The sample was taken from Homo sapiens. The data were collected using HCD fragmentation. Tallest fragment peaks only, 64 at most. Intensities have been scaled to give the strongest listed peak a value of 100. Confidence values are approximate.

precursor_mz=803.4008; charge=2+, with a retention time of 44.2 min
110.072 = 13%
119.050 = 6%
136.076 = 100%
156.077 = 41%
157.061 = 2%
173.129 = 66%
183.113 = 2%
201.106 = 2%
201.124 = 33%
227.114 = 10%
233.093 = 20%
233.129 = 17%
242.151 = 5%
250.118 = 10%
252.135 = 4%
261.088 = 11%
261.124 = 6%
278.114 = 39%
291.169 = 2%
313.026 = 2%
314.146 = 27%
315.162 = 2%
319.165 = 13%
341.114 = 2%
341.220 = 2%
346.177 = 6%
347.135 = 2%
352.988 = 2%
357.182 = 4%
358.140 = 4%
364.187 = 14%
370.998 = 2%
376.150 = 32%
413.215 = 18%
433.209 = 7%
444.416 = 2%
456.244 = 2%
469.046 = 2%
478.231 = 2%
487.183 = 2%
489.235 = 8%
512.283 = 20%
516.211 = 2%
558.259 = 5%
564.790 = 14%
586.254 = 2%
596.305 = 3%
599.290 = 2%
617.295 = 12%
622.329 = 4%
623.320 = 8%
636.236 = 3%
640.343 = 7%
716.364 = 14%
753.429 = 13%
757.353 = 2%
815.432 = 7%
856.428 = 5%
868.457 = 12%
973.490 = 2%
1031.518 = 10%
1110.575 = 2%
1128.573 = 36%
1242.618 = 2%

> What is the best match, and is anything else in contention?
SLYNPYDLQVVSAH, probability 99%

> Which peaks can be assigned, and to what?
m/z 110.07: imm. H
m/z 136.08: imm. Y
m/z 156.08: y1
m/z 173.13: a2
m/z 183.11: b2-H2O
m/z 201.12: b2
m/z 227.11: y2
m/z 233.13: int. PY-CO
m/z 242.15: int. LQ
m/z 250.12: int. YN-CO
m/z 261.12: int. PY
m/z 278.11: int. YN
m/z 314.15: y3
m/z 341.22: int. LQV
m/z 346.18: b3-H2O
m/z 364.19: b3
m/z 376.15: int. PYD
m/z 413.22: y4
m/z 456.24: int. DLQV
m/z 478.23: b4
m/z 489.24: int. PYDL
m/z 512.28: y5
m/z 558.26: b5-NH3
m/z 564.79: y10++
m/z 617.30: int. PYDLQ
m/z 622.33: y6-H2O
m/z 623.32: y6-NH3
m/z 640.34: y6
m/z 716.36: int. PYDLQV
m/z 753.43: y7
m/z 868.46: y8
m/z 1031.52: y9
m/z 1128.57: y10
m/z 1242.62: y11

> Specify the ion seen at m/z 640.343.
m/z: 640.343 | Ion: y6 | Description: the last 6 residues (QVVSAH), charge 1+

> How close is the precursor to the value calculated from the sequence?
Theory gives m/z 803.3990; the error is then +2.2 ppm.

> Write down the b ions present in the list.
b2, b3 and b4.